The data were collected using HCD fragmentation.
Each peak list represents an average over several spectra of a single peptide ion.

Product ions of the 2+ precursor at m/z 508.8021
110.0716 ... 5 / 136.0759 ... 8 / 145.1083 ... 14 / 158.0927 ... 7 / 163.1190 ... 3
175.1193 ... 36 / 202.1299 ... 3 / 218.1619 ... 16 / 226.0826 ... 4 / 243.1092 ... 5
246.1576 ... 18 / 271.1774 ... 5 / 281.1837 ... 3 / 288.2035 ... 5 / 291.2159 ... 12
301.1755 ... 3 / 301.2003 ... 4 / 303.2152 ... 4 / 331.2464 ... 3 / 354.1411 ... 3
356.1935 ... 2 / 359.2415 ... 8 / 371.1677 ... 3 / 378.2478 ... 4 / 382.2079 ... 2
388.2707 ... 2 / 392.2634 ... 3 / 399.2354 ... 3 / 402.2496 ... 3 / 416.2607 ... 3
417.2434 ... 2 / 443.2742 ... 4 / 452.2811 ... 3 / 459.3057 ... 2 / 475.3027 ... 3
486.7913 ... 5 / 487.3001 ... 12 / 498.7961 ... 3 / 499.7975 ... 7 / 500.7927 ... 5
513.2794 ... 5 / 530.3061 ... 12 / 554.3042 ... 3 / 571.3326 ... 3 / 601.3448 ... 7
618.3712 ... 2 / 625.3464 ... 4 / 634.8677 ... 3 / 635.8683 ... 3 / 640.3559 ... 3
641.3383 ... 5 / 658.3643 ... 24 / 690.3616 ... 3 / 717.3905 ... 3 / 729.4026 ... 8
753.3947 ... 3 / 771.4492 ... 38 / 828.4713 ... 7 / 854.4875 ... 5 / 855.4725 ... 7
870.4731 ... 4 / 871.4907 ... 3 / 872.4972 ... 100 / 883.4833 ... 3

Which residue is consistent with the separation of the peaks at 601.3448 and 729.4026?
The distance between the peaks is 128.0578, which fits the residue mass of glutamine (Q), 128.0586.

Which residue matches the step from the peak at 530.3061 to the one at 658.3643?
The gap comes to 128.0582. The residue that fits is glutamine (Q), residue mass 128.0586.

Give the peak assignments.
175.1193 [y1], 288.2035 [y2], 416.2607 [y3], 530.3061 [y4], 658.3643 [y5], 771.4492 [y6], 246.1576 [b1], 359.2415 [b2], 487.3001 [b3], 601.3448 [b4], 729.4026 [b5], 158.0927 [y1-NH3], 271.1774 [y2-NH3], 399.2354 [y3-NH3], 513.2794 [y4-NH3], 641.3383 [y5-NH3], 218.1619 [a1], 331.2464 [a2], 459.3057 [a3], 499.7975 [precursor-H2O 2+], 243.1092 [internal-QN], 356.1935 [internal-IQN], 371.1677 [internal-QNQ], 145.1083 [whole tag]

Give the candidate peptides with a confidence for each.
(itraq4)-TIQNQLR
Match probability: 0.99

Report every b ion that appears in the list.
b1, b2, b3, b4 and b5.

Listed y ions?
y1, y2, y3, y4, y5 and y6.